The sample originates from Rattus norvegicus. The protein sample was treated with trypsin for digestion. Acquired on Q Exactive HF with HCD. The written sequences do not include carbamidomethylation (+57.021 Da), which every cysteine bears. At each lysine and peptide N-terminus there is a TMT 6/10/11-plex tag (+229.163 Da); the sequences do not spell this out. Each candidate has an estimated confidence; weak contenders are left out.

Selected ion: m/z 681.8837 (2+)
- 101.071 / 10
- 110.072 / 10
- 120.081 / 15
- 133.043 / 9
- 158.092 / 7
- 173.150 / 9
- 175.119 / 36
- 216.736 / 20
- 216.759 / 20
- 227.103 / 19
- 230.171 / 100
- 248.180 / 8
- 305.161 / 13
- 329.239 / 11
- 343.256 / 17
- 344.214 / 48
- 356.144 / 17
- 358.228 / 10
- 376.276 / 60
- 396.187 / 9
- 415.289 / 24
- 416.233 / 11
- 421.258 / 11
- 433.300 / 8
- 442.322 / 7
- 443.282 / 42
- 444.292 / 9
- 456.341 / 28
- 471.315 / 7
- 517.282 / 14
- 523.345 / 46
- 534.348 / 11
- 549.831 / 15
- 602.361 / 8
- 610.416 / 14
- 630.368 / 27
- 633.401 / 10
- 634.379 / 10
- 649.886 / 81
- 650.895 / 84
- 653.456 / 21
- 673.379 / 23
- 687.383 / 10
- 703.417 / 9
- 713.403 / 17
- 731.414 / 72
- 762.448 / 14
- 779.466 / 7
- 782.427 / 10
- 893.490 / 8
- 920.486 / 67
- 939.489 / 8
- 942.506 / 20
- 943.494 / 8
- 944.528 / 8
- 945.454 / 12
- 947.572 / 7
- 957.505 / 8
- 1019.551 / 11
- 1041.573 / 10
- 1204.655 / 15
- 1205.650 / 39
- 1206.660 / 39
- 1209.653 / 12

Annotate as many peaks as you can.
175.119 y1+; 421.258 y3+; 920.486 y8+; 1019.551 y9+; 344.214 b1+; 443.282 b2+; 942.506 b7+; 1041.573 b8+; 158.092 y1-NH3+; 305.161 y2-NH3+; 415.289 a2+; 673.379 precursor-NH3++; 120.081 immonium F; 230.171 intact tag

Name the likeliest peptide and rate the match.
NVPVSSEVFR
Probability correct: 99%

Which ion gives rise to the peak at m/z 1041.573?
m/z 1041.573 = b8+; the first 8 residues (NVPVSSEV), charge 1+.

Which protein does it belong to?
Poly [ADP-ribose] polymerase (Parp14, F1LZ05), residues 528 to 537.

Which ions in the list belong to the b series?
b1, b2, b7 and b8.

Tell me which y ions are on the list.
y1, y3, y8 and y9.